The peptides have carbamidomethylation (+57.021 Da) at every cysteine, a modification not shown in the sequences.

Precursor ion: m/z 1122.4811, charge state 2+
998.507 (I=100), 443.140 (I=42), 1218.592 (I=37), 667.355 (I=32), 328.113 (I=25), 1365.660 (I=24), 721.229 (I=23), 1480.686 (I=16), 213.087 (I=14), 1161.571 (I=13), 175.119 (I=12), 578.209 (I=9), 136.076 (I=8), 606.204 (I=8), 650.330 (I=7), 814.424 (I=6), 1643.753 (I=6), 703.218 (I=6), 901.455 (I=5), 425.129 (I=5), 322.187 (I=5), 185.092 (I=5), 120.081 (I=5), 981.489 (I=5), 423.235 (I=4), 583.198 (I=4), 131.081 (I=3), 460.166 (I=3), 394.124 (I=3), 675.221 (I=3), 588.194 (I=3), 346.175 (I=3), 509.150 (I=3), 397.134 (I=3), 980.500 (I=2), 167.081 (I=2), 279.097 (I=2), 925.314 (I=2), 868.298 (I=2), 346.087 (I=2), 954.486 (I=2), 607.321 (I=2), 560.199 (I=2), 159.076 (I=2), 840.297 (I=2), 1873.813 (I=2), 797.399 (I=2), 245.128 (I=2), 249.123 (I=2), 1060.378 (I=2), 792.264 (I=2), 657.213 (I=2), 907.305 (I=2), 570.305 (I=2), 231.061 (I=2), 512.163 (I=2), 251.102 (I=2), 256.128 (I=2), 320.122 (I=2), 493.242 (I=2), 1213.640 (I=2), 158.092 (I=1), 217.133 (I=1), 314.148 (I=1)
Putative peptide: SAPDDDYDFGYPSFPFTFR
Estimated probability: 99%
Close rivals: none close
Mods: none; Molecular formula: C106H134N22O33; Calculated monoisotopic mass: 2242.9484 Da; Explained intensity: 89%; Bonds covered: 16 of 18; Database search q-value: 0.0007; Protein's organism: Spodoptera frugiperda; Order taken from the database: S1-A2
Fragment assignments:
998.507 (I=100) [y8], 443.140 (I=42) [PDDD internal], 1218.592 (I=37) [y10], 667.355 (I=32) [y5], 328.113 (I=25) [PDD internal], 1365.660 (I=24) [y11], 721.229 (I=23) [PDDDYD internal], 1480.686 (I=16) [y12], 213.087 (I=14) [PD internal], 1161.571 (I=13) [y9], 175.119 (I=12) [y1], 578.209 (I=9) [?], 136.076 (I=8) [immonium Y], 606.204 (I=8) [PDDDY internal], 650.330 (I=7) [y5-NH3], 814.424 (I=6) [y6], 1643.753 (I=6) [y13], 703.218 (I=6) [?], 901.455 (I=5) [y7], 425.129 (I=5) [?], 322.187 (I=5) [y2], 185.092 (I=5) [PS internal], 120.081 (I=5) [immonium F], 981.489 (I=5) [y8-NH3], 423.235 (I=4) [y3], 583.198 (I=4) [b6-H2O], 131.081 (I=3) [a2], 460.166 (I=3) [?], 394.124 (I=3) [DDY internal], 675.221 (I=3) [?], 588.194 (I=3) [?], 346.175 (I=3) [PFT internal], 509.150 (I=3) [DDDY internal], 397.134 (I=3) [?], 980.500 (I=2) [y8-H2O], 167.081 (I=2) [PS-H2O internal], 279.097 (I=2) [DY internal], 925.314 (I=2) [?], 868.298 (I=2) [?], 346.087 (I=2) [DDD internal], 954.486 (I=2) [?], 607.321 (I=2) [?], 560.199 (I=2) [?], 159.076 (I=2) [b2], 840.297 (I=2) [?], 1873.813 (I=2) [y15], 797.399 (I=2) [y6-NH3], 245.128 (I=2) [FP internal], 249.123 (I=2) [FT internal], 1060.378 (I=2) [?], 792.264 (I=2) [?], 657.213 (I=2) [?], 907.305 (I=2) [?], 570.305 (I=2) [y4], 231.061 (I=2) [DD internal], 512.163 (I=2) [?], 251.102 (I=2) [DY-CO internal], 256.128 (I=2) [b3], 320.122 (I=2) [DFG internal], 493.242 (I=2) [FPFT internal], 1213.640 (I=2) [?], 158.092 (I=1) [y1-NH3], 217.133 (I=1) [FP-CO internal], 314.148 (I=1) [?]

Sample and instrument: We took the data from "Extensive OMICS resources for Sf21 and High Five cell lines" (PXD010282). Species listed for the study: Spodoptera frugiperda and Trichoplusia ni. The peptides result from digestion with trypsin. Fragments with a clear isotope pattern were recalculated as singly charged ions.